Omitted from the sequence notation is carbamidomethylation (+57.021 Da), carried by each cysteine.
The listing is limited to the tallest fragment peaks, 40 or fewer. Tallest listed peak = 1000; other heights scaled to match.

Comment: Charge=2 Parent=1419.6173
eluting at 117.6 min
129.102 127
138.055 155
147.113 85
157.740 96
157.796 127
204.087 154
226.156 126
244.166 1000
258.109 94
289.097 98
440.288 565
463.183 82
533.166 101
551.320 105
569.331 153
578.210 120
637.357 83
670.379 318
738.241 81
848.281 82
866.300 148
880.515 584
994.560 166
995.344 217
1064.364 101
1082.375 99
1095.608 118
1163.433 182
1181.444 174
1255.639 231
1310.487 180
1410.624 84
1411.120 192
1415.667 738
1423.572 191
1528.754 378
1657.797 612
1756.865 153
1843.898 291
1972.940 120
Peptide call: FGEEDCQESVEICCTNPITEPVPK (confidence 99%)
Theoretical neutral mass: 2837.2194 Da | Matched intensity: 93% | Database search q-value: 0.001 | From protein: Phenoloxidase-activating factor 2 (733001, Q1HPQ5) | Organism: Bombyx mori | Observed mass: 2837.220 Da | Order not fixed by the main ion series: F1-E4, P17-I18, P21-V22
Interpreted peaks:
y1-H2O	129.102
y1	147.113
y2-H2O	226.156
y2	244.166
QE internal	258.109
CQ internal	289.097
y4	440.288
b4	463.183
EDCQ internal	533.166
y5-H2O	551.320
y5	569.331
b5	578.210
PITEPV internal	637.357
y6	670.379
b6	738.241
b7	866.300
y8	880.515
y9	994.560
b8	995.344
b9-H2O	1064.364
b9	1082.375
y10	1095.608
b10-H2O	1163.433
b10	1181.444
y11	1255.639
b11	1310.487
parent-H2O^2+	1410.624
parent-H2O^2+ M+1	1411.120
y12	1415.667
b12	1423.572
y13	1528.754
y14	1657.797
y15	1756.865
y16	1843.898
y17	1972.940

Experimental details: Sample species: Bombyx mori. The sample: extract: HILIC glycopeptide enrichment, trypsin in-solution digest. Digestion: trypsin. Spectra were recorded on Q Exactive HF using HCD fragmentation.